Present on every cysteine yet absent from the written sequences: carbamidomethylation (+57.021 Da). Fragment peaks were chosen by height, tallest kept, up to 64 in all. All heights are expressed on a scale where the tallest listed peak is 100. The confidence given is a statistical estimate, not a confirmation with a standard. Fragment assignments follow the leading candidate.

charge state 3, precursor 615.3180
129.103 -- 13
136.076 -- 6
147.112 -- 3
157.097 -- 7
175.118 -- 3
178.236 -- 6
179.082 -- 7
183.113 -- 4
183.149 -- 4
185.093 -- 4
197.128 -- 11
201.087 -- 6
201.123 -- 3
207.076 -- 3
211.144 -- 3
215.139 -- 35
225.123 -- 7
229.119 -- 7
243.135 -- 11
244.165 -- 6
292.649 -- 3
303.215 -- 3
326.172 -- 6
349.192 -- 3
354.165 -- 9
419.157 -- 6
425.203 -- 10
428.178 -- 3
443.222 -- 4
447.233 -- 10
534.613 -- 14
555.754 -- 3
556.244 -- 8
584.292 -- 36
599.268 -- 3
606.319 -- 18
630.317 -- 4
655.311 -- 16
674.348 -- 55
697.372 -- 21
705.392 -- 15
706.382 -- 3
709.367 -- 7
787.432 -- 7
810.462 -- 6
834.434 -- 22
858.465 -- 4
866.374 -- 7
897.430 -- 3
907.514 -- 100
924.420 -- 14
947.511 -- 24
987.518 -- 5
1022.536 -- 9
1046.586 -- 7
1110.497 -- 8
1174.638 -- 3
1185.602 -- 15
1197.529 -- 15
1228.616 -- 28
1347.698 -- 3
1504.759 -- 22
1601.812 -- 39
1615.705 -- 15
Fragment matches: 175.12 = y1 +R, 303.22 = y2 +K, 606.32 = y5 +SSE, 705.39 = y6 +V, 834.43 = y7 +E, 947.51 = y8 +L, 1046.59 = y9 +V, 1174.64 = y10 +Q, 709.37 = y13²⁺ +AGD, 1504.76 = y14 +S, 1601.81 = y15 +P, 243.14 = b2 +EL, 897.43 = b9, 225.12 = b2-H2O, 215.14 = a2, 428.18 = int(PSAGD)
Likeliest peptide: ELPSAGDQVLEVSSEKR, confident, 99%
Modified residues: none | Backbone bonds with an ion: 11 of 16 | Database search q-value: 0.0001 | Residues the ladder does not order: E1-L2, A5-D7, S13-E15

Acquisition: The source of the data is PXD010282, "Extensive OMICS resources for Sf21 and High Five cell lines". Organisms in this study: Spodoptera frugiperda and Trichoplusia ni. Conditions of this sample: strain: High Five; material: cells; extract: tryptic peptides, high pH reversed-phase prefractionated; method: MaxQuant Andromeda peak list, HCD FTMS. enzyme=trypsin. Fragment m/z values are singly charged equivalents where a charge could be assigned, and as recorded otherwise.